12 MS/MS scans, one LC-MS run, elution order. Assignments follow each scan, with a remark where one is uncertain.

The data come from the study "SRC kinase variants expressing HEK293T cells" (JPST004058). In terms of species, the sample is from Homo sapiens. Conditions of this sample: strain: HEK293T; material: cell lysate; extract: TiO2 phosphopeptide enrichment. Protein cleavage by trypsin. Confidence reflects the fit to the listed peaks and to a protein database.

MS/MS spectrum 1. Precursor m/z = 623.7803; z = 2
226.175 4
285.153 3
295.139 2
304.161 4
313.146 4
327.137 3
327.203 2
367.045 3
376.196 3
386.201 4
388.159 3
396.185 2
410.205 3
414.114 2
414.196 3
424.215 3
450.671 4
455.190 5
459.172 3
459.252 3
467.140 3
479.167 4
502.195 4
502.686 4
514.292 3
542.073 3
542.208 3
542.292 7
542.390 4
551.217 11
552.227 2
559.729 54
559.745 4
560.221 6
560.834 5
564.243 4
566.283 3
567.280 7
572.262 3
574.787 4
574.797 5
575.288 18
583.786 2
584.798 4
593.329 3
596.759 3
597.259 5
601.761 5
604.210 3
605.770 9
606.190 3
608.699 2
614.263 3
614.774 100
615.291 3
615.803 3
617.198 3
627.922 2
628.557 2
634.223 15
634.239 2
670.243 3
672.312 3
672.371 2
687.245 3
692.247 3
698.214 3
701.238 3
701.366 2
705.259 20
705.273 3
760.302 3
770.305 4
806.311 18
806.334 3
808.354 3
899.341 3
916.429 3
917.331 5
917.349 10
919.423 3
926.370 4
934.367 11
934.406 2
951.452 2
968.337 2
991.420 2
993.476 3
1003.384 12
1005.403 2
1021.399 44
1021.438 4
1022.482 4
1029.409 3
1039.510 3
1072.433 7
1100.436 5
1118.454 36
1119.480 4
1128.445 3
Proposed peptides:
1) KPSQTASY(ph)ER	99%
Modified residues: phosphorylation on Y8 | Residues whose order the peaks leave open: S7-Y8
Interpreted peaks:
y(2) +ER 304.161
y(4) +SY(ph) 634.223
y(5) +A 705.259
y(6) +T 806.311
y(7) +Q 934.367
y(8) +S 1021.399
y(9) +P 1118.454
y(9)^2 559.729
b(5) 542.292
b(9) 1072.433
y(4)-NH3 617.198
y(5)-H2O 687.245
y(7)-NH3^2 459.172
y(8)-H2O 1003.384
y(8)-H2O^2 502.195
y(8)-NH3^2 502.686
y(9)-H2O 1100.436
y(9)-NH3^2 551.217
b(4)-NH3 424.215
b(8)-NH3 926.370
p-H3PO4^2 574.787
p-H2O^2 614.774
PSQT internal 414.196

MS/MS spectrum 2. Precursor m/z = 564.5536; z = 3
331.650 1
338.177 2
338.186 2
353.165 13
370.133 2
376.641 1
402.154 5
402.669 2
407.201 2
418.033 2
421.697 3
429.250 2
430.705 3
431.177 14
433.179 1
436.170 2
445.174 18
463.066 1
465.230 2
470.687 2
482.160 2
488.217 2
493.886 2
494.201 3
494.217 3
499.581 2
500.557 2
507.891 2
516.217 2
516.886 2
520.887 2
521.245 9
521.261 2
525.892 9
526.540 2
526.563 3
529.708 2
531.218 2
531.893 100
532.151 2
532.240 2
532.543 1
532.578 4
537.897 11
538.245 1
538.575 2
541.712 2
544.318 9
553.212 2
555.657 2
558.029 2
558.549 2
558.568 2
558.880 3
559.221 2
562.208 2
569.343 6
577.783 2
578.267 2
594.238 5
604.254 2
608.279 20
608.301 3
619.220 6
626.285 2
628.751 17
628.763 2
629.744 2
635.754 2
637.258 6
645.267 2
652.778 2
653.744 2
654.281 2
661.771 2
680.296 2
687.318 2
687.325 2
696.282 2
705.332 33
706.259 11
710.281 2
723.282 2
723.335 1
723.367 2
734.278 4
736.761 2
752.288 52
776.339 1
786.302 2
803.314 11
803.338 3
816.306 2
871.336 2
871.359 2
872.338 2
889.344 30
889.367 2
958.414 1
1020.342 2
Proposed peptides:
1) DRDYSDHPSGGS(ph)YR	99%
Modified residues: phosphorylation on S12 | Residues whose order the peaks leave open: D1-S5, Y13-R14
Interpreted peaks:
y(2) +YR 338.186
y(4) +GS(ph) 562.208
y(5) +G 619.220
y(6) +S 706.259
y(7) +P 803.314
y(7)^2 402.154
y(8)^2 +H 470.687
b(5) 637.258
b(6) +D 752.288
b(6)^2 376.641
b(7) +H 889.344
b(7)^2 445.174
b(11)^2 594.238
y(3)-H3PO4 407.201
y(5)-H3PO4 521.245
y(6)-H3PO4 608.279
y(7)-H3PO4 705.332
y(7)-H3PO4^2 353.165
y(8)-H3PO4^2 421.697
y(11)-H3PO4^2 604.254
y(12)-H3PO4^2 661.771
b(3)-NH3 370.133
b(6)-H2O 734.278
b(7)-H2O 871.336
b(7)-H2O^2 436.170
b(12)-H3PO4^2 628.751
b(13)-H3PO4^2 710.281
p-H3PO4^3 531.893
p-H2O^3 558.549
p-NH3^3 558.880

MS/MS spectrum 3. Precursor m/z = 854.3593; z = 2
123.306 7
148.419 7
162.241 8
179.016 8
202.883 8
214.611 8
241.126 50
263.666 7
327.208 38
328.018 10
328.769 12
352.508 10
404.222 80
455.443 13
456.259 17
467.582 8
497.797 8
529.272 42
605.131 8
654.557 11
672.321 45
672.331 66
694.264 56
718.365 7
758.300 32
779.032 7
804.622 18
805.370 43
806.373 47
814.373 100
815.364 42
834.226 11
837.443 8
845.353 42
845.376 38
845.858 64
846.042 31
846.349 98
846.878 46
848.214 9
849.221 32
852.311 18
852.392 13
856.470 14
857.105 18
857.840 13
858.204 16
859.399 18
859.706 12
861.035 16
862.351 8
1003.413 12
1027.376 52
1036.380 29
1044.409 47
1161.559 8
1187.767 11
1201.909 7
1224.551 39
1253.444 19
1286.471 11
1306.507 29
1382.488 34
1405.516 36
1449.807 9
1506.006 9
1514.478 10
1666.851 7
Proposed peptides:
1) RVAETDY(ph)EMETQR	99%
Modified residues: phosphorylation on Y7 | Residues whose order the peaks leave open: R1-A3, T5-D6, Y7-E8, M9-E10, Q12-R13
Interpreted peaks:
y(3) +TQR 404.222
y(7) 1036.380
b(3) +RVA 327.208
b(4) +E 456.259
b(6) +TD 672.331
b(8) +Y(ph)E 1044.409
b(11) +MET 1405.516
b(8)-NH3 1027.376
b(10)-H2O 1286.471
b(11)-H2O^2 694.264
b(12)-H2O^2 758.300
p-H3PO4^2 805.370
p-H2O^2 845.353
p-NH3^2 845.858

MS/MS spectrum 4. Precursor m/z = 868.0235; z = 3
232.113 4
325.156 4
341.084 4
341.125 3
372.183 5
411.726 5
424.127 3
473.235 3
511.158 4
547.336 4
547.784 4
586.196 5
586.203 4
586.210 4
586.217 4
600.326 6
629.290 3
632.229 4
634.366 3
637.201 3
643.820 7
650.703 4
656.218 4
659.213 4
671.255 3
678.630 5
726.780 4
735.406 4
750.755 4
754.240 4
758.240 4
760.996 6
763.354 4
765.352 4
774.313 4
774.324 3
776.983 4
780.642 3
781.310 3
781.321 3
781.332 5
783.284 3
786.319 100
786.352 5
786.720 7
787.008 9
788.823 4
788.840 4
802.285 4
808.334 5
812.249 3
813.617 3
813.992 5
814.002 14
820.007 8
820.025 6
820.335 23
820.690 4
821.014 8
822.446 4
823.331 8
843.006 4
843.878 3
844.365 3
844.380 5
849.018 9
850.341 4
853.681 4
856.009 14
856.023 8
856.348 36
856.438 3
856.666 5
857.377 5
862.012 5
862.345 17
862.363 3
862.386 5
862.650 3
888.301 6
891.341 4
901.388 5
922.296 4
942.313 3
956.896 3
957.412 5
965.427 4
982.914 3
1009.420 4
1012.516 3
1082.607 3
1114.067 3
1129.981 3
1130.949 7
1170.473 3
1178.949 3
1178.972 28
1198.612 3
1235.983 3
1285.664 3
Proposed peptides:
1) GSTPY(ph)SQDSAY(ph)SSSTTSTSFKPR	60%
2) GSTPY(ph)SQDSAYS(ph)SSTTSTSFKPR	15%
3) GSTPYS(ph)QDSAY(ph)SSSTTSTSFKPR	5%
4) GSTPY(ph)SQDS(ph)AYSSSTTSTSFKPR	5%
The fragments leave the site open.
Interpreted peaks for the leading candidate:
y(4) 547.336
y(5) +S 634.366
y(6) +T 735.406
y(7) +S 822.446
y(7)^2 411.726
y(11) 1198.612
y(12) +S 1285.664
y(15)^2 +SAY(ph) 843.878
y(16)^2 +D 901.388
y(17)^2 +Q 965.427
y(20)^2 +PY(ph)S 1178.972
y(20)^3 786.319
y(21)^3 +T 820.007
y(22)^3 +S 849.018
b(5) 586.196
y(10)-NH3^2 547.784
y(17)-NH3^2 956.896
y(20)-NH3^2 1170.473
b(4)-H2O 325.156
b(7)-H2O 783.284
p-H2O^3 862.012
p-NH3^3 862.345
y(15)^2+i 844.380

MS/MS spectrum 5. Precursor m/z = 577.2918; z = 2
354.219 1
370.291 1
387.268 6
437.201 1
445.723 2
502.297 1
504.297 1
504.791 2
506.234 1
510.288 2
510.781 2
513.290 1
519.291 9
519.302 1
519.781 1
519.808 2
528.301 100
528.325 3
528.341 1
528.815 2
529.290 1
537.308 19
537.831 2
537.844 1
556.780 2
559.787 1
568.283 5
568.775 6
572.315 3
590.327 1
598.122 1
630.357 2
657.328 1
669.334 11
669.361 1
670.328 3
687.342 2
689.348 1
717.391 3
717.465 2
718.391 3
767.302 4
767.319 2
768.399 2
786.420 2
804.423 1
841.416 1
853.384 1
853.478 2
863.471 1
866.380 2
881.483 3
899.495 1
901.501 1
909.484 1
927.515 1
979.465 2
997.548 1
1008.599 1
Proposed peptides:
1) RLS(ph)SQDVLR	90%
2) RLSS(ph)QDVLR	10%
The fragments leave the site open.
Modified residues: phosphorylation on S3 | Residues whose order the peaks leave open: R1-S3
Interpreted peaks for the leading candidate:
y(3) +VLR 387.268
y(4) +D 502.297
y(5) +Q 630.357
y(6) +S 717.391
b(6) 767.302
b(7) +V 866.380
b(8) +L 979.465
y(7)-H3PO4 786.420
y(8)-H3PO4 899.495
b(6)-H3PO4 669.334
b(7)-H3PO4 768.399
b(8)-H3PO4 881.483
p-H3PO4^2 528.301
p-H2O^2 568.283
p-NH3^2 568.775

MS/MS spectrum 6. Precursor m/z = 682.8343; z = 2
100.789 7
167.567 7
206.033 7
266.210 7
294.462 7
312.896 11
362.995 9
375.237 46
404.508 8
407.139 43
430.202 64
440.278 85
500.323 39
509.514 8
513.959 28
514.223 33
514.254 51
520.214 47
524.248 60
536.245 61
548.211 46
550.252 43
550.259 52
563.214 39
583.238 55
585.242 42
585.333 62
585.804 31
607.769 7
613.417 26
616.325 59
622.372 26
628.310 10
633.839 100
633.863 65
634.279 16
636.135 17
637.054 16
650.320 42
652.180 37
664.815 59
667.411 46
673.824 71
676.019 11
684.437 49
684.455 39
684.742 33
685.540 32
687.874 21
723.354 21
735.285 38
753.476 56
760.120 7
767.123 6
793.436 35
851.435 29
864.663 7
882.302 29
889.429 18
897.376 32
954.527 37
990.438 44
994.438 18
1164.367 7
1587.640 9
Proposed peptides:
1) SPQSNS(ph)PVLLSR	90%
Modified residues: phosphorylation on S6 | Residues whose order the peaks leave open: S1-N5, P7-L9, L10-R12
Interpreted peaks:
y(3) +LSR 375.237
y(6) +PVL 684.437
y(7) +S(ph) 851.435
b(5) 514.223
y(6)-NH3 667.411
y(9)-H3PO4 954.527
p-H3PO4^2 633.839
p-H2O^2 673.824

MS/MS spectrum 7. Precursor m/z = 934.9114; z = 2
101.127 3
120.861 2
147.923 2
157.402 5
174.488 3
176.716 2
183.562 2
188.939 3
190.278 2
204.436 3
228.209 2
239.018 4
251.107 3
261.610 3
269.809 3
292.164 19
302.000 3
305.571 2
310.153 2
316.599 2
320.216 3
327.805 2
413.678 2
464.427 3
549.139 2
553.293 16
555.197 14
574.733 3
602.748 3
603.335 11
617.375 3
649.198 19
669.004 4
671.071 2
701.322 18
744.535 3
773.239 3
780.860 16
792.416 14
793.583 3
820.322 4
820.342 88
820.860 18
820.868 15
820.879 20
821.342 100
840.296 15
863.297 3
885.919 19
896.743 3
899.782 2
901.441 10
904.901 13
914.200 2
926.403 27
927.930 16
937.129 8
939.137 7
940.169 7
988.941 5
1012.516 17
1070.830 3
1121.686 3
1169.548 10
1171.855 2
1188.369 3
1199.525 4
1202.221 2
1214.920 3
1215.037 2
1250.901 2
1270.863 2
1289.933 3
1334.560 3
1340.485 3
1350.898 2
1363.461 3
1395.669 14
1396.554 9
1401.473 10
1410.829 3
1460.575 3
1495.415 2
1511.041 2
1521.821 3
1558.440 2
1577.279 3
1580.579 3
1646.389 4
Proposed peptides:
1) TKPPEGY(ph)DTVTLY(ph)PK	80%
2) another sequence or form	20%
Interpreted peaks:
y(5) 701.322
y(7) +TV 901.441
y(13)^2 820.342
b(5) 553.293
p-H3PO4^2 885.919
p-NH3^2 926.403

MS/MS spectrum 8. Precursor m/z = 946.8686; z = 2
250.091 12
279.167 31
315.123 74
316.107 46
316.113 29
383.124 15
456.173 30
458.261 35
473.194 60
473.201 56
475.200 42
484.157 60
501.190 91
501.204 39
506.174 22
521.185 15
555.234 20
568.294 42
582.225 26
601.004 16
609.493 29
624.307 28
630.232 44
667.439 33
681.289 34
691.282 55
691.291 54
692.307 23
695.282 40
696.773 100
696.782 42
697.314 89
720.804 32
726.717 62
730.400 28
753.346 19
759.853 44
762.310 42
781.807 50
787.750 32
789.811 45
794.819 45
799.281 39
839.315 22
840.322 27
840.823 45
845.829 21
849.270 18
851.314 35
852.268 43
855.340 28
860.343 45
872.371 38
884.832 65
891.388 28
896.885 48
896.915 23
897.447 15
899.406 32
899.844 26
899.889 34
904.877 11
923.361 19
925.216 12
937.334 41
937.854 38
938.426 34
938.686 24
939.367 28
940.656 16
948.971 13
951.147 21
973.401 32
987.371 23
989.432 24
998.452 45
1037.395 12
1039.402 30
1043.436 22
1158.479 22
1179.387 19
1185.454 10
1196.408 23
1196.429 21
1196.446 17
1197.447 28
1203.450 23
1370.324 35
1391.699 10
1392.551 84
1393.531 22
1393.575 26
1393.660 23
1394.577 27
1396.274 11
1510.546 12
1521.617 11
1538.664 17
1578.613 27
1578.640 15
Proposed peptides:
1) NAEGEPVC(cam)NAC(cam)GLY(ph)MK	90%
Modified residues: carbamidomethylation on C8, carbamidomethylation on C11 and phosphorylation on Y14 | Residues whose order the peaks leave open: N1-E3, P6-V7, C8-A10, G12-L13, Y14-K16
Interpreted peaks:
y(3) +Y(ph)MK 521.185
y(5) +GL 691.291
y(6) +C(cam) 851.314
y(9) +C(cam)NA 1196.429
y(11) +PV 1392.551
y(11)^2 696.782
y(12) +E 1521.617
y(13) +G 1578.613
y(13)^2 789.811
b(5) 501.190
b(7) +PV 697.314
y(9)-NH3 1179.387
y(14)-NH3^2 845.829
b(8)-NH3 840.322
a(5) 473.201
p-H2O^2 937.854

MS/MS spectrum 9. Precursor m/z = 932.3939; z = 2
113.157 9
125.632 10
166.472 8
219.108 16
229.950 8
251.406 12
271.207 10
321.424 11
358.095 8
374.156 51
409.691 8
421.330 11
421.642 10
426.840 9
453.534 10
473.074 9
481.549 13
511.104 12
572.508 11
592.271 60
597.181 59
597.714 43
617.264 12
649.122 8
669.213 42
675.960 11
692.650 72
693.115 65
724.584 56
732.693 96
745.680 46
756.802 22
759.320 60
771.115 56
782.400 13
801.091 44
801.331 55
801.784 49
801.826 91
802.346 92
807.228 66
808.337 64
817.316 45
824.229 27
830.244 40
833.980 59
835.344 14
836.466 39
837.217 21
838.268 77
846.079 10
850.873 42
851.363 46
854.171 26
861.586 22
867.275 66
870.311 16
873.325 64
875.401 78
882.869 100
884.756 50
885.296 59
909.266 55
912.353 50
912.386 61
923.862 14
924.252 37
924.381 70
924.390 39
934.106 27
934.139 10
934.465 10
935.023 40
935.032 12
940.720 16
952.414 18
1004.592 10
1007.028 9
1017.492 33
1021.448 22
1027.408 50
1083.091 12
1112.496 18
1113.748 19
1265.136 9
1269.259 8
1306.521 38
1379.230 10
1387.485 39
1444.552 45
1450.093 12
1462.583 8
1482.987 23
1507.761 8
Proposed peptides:
1) YVSQNC(cam)VTS(ph)PMNIDR	85%
2) another sequence or form	15%
Modified residues: carbamidomethylation on C6 and phosphorylation on S9 | Residues whose order the peaks leave open: S3-N5, S9-R15
Interpreted peaks:
y(7) 912.353
y(9) +VT 1112.496
y(13)^2 801.331
y(14)^2 +V 850.873
b(5) 592.271
b(7) +C(cam)V 851.363
b(8) +T 952.414
b(9)-H3PO4 1021.448
b(12)-NH3 1444.552
p-NH3^2 923.862
y(13)^2+i 801.826

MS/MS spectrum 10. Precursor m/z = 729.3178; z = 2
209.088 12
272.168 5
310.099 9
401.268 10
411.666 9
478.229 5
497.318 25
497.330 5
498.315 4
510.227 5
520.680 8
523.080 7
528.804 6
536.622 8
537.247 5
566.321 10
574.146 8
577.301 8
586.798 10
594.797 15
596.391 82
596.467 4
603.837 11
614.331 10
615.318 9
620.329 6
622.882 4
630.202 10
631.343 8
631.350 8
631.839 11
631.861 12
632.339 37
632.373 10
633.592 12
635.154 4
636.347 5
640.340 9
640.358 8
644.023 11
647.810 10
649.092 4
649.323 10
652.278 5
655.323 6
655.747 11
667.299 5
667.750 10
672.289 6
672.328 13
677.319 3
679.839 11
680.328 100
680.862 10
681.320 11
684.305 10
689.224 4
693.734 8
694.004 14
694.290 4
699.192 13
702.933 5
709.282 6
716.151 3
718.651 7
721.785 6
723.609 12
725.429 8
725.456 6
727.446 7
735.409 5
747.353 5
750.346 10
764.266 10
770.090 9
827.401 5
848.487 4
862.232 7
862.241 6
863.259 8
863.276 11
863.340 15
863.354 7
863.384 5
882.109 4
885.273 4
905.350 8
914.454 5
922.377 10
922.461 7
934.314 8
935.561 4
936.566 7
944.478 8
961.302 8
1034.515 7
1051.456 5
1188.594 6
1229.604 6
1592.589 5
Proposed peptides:
1) MGS(ph)S(ph)PLEVPKPR	90%
Modified residues: phosphorylation on S3 and phosphorylation on S4 | Residues whose order the peaks leave open: M1-S4, P5-L6, P9-K10, P11-R12
Interpreted peaks:
y(2) +PR 272.168
y(4) +PK 497.318
y(5) +V 596.391
y(6) +E 725.429
y(8) +PL 935.561
b(7) 862.241
b(8) +V 961.302
b(7)-H3PO4 764.266
b(8)-H3PO4 863.340
p-H3PO4^2 680.328

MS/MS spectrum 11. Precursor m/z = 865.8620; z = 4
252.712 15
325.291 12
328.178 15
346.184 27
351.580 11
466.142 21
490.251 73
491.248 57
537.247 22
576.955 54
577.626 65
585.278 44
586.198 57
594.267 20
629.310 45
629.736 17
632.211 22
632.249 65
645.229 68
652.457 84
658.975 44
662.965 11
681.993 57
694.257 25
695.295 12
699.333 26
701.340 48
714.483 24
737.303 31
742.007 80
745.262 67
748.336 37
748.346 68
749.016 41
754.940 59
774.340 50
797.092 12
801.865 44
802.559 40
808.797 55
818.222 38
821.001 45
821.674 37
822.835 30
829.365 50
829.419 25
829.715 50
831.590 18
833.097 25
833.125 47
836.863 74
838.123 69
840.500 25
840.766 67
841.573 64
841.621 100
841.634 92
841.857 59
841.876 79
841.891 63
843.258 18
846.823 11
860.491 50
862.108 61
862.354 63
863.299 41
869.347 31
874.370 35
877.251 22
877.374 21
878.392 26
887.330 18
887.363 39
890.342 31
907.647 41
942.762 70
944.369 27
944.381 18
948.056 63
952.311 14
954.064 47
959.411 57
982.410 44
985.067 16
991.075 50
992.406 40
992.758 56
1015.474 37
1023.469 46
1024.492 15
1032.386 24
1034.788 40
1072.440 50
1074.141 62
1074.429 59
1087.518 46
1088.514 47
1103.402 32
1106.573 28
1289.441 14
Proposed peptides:
1) C(cam)GSGPVHIS(ph)GQHLVAVEEDAESEDEEEEDVK	75%
2) C(cam)GSGPVHISGQHLVAVEEDAES(ph)EDEEEEDVK	15%
3) another sequence or form	10%
The fragments leave the site open.
Interpreted peaks for the leading candidate:
y(4) 490.251
y(6) +EE 748.336
y(7) +E 877.374
y(8) +D 992.406
y(22)^3 829.365
b(7) 695.295
b(10) +IS(ph)G 1032.386
b(26)^3 948.056
b(27)^3 +E 991.075
b(29)^3 +ED 1072.440

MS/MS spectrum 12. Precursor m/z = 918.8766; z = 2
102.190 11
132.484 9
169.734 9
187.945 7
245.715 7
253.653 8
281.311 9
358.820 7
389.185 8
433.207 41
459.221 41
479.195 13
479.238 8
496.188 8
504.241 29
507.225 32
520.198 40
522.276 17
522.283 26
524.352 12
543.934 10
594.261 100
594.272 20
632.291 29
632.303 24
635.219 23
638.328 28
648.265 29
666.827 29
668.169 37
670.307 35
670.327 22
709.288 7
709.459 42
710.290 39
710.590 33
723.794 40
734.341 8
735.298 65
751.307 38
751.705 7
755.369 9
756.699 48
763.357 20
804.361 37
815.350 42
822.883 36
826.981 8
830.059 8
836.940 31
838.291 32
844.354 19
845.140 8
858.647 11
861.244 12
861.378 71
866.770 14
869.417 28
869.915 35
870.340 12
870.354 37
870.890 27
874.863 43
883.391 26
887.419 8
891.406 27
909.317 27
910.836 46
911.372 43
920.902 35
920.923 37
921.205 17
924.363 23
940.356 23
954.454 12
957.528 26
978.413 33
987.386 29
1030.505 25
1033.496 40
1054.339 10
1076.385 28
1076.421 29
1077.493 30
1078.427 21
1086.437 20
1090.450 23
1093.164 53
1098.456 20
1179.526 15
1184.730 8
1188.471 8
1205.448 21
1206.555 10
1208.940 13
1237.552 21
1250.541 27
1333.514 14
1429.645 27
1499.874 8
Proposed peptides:
1) GFDALQESS(ph)LDSGMSGR	75%
2) GFDALQES(ph)SLDSGMSGR	20%
The fragments leave the site open.
Interpreted peaks for the leading candidate:
y(5) 507.225
y(6) +S 594.261
y(7) +D 709.288
y(10) +SS(ph)L 1076.421
y(11) +E 1205.448
y(12) +Q 1333.514
y(13)^2 +L 723.794
b(5) 504.241
b(6) +Q 632.303
y(8)-H2O 804.361
y(9)-H3PO4 891.406
y(10)-H3PO4 978.413